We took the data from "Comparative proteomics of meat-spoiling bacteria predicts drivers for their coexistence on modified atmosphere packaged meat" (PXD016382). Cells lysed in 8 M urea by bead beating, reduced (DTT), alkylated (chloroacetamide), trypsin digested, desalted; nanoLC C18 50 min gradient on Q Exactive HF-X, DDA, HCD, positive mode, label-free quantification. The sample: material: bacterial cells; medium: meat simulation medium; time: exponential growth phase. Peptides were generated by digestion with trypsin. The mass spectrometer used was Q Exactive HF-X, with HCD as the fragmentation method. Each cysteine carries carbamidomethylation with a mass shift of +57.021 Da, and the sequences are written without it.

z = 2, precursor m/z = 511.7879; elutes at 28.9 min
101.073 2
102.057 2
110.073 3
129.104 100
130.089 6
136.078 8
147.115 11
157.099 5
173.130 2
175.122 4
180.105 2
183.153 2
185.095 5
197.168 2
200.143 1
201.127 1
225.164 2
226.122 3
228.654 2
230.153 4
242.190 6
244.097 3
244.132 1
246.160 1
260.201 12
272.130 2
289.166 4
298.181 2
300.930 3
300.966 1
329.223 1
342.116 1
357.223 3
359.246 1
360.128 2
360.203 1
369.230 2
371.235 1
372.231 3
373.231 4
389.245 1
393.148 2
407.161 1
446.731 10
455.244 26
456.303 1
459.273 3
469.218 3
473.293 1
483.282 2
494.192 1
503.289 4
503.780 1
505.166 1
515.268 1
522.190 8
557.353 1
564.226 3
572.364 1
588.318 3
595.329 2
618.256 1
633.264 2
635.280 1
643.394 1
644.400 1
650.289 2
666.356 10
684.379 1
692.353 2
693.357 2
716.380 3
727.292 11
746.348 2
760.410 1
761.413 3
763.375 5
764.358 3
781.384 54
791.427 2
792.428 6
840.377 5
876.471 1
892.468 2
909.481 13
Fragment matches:
- y1 +K, 147.115
- y2 +L, 260.201
- y3 +E, 389.245
- y4 +N, 503.289
- y5 +Y, 666.356
- y6 +D, 781.384
- y7 +K, 909.481
- y7++, 455.244
- b2 +IK, 242.190
- b3 +D, 357.223
- b6 +YNE, 763.375
- y1-H2O, 129.104
- y1-NH3, 130.089
- y3-H2O, 371.235
- y6-NH3, 764.358
- y7-NH3++, 446.731
- b2-NH3, 225.164
- b6-NH3, 746.348
- a3, 329.223
- int(NE), 244.097
- int(KD), 244.132
- int(DYN), 393.148
- int(YNE), 407.161
- int(DYNE), 522.190
- imm(E), 102.057
- imm(Y), 136.078
Likeliest peptide: IKDYNELK [almost certain, 99%]
Mods: none | Molecular formula: C46H75N11O15 | Calculated monoisotopic mass: 1021.5444 Da | Error: +16.4 ppm | Intensity explained: 68% | Backbone bonds with an ion: 7 of 7 | Source protein: Transcription-repair-coupling factor (mfd, A0A2X0SDE7)
Probably mixed in: SPIYCDNR/2 at m/z 512.74, with y1 175.122, b2 185.095, y2 289.166, b3 298.181, y4 564.226, y5 727.292, y6 840.377